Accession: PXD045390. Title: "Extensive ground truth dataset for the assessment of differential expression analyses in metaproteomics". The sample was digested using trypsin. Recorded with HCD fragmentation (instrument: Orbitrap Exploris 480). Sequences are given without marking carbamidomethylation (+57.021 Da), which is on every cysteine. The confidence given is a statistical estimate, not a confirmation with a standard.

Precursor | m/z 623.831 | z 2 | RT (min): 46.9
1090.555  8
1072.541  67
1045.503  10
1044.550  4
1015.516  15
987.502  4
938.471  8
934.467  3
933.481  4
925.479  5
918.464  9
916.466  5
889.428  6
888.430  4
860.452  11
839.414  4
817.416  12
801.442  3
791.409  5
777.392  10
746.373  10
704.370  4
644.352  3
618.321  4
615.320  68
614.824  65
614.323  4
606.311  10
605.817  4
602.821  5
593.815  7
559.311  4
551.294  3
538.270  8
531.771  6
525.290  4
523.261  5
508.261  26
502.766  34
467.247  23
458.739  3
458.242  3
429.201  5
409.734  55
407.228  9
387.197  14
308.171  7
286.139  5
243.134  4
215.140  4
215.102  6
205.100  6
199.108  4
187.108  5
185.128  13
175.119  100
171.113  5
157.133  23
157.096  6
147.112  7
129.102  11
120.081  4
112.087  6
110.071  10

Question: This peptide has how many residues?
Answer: 11 residues in total.

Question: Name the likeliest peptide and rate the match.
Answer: IEARPEASAFR, 98%

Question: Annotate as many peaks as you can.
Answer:
| m/z | ion |
|---|---|
| 175.119 | y1 |
| 615.320 | prec-NH3(2+) |
| 1072.541 | b10 |
| 614.824 | prec-H2O(2+) |
| 502.766 | y9(2+) |
| 467.247 | y8(2+) |
| 777.392 | y7 |
| 112.087 | imm(R-NH3) |
| 925.479 | b9 |
| 916.466 | y8-NH3 |
| 215.140 | a2 |
| 120.081 | imm(F) |
| 1044.550 | a10 |
| 243.134 | b2 |
| 987.502 | y9-NH3 |
| 933.481 | y8 |
| 551.294 | y5 |
| 458.739 | y8-NH3(2+) |
| 458.242 | y8-H2O(2+) |
Further peaks fit a co-eluting peptide: AVHFNAAQPYK, 2+, precursor 623.32. Ions: y1 147.112, b2 171.113, b3 308.171, y3 407.228, y7 791.409, b8 839.414, y8 938.471